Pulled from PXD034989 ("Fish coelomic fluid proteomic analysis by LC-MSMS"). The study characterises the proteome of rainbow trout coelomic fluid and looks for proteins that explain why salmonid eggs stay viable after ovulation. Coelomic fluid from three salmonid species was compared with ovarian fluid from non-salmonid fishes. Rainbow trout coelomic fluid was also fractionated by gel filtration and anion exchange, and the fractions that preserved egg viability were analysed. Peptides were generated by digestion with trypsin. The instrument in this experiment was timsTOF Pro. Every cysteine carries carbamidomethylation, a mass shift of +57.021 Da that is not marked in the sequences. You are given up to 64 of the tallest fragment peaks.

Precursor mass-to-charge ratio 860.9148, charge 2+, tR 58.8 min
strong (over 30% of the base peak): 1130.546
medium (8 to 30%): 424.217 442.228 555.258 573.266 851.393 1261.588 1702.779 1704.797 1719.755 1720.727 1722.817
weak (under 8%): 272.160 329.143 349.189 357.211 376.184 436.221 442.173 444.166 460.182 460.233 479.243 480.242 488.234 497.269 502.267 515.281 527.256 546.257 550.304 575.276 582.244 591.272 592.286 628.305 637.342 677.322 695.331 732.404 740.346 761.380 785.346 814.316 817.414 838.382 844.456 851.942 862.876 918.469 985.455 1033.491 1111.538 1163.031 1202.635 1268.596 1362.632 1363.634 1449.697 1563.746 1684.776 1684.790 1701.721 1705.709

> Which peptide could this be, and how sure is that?
SALSTMPDGPQSLSAMK [very strong, 99%]

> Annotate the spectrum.
272.160 b3; 349.189 y3; 436.221 y4; 442.228 b5-H2O; 460.233 b5; 573.266 b6-H2O; 591.272 b6; 785.346 b8-H2O; 918.469 y9; 1033.491 y10; 1130.546 y11; 1261.588 y12; 1362.632 y13

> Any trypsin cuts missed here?
Count: 0.

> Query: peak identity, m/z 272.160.
The signal at m/z 272.160 corresponds to b3, namely the first 3 residues (SAL), charge 1+.